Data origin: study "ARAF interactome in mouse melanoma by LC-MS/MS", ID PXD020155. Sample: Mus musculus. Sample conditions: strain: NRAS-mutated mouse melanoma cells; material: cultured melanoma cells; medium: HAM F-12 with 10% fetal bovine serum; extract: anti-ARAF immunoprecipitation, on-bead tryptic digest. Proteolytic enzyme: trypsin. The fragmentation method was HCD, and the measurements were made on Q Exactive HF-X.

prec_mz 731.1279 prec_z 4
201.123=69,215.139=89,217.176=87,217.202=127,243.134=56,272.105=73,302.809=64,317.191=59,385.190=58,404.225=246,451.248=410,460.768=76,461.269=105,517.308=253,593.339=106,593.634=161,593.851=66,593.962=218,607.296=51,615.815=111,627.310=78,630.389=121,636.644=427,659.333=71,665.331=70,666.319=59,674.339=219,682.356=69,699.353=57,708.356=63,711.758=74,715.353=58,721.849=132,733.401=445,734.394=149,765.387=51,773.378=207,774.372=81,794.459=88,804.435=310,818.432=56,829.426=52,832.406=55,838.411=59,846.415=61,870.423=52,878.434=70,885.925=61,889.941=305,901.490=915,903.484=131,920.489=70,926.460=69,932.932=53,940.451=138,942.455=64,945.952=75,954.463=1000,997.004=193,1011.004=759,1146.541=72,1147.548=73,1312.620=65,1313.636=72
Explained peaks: 201.123: int(SL), 215.139: a2, 243.134: b2, 272.105: int(PAC), 317.191: y3, 385.190: int(LPAC), 404.225: y4, 451.248: y9(2+), 517.308: y5, 593.634: b16(3+), 627.310: b6-NH3, 630.389: y6, 636.644: b17(3+), 674.339: b18(3+), 682.356: b12(2+), 733.401: y7, 773.378: b7, 804.435: y8, 870.423: b8, 889.941: b16(2+), 901.490: y9, 945.952: b17-NH3(2+), 954.463: b17(2+), 1011.004: b18(2+)
Proposed sequence: IERSASEPSLHRTQADELPACLLSAAR
Match probability: 99%
PTMs: none | Elemental formula: C122H205N39O42S | Theoretical neutral mass: 2920.4825 Da | Intensity explained: 66% | Cleavages seen: 13 of 26 | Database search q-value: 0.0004 | Protein match: Serine/threonine-protein kinase A-Raf (Araf, P04627) | Measured neutral mass: 2920.482 Da